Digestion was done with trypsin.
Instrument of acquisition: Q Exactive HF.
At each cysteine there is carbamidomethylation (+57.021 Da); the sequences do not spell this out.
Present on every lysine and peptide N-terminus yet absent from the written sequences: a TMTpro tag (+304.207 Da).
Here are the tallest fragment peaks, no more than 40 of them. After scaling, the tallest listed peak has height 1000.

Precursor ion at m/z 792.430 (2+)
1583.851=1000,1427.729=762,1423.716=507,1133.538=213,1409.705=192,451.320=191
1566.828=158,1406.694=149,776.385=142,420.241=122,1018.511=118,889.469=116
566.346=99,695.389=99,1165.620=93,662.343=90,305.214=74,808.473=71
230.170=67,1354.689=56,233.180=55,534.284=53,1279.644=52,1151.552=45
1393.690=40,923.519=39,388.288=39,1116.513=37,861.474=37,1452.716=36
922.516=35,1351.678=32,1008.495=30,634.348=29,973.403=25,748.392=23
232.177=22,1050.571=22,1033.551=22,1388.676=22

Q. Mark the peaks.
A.
* 451.320 = y1 +K
* 566.346 = y2 +D
* 695.389 = y3 +E
* 808.473 = y4 +L
* 922.516 = y5 +N
* 1050.571 = y6 +Q
* 420.241 = b1 +D
* 534.284 = b2 +N
* 662.343 = b3 +Q
* 776.385 = b4 +N
* 889.469 = b5 +L
* 1018.511 = b6 +E
* 1133.538 = b7 +D
* 1033.551 = y6-NH3
* 1116.513 = b7-NH3
* 634.348 = a3
* 748.392 = a4
* 861.474 = a5
* 1583.851 = precursor
* 305.214 = tag ion
* 923.519 = y5 iso1

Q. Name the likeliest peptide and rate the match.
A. {"DNQNLEDK": "99%"}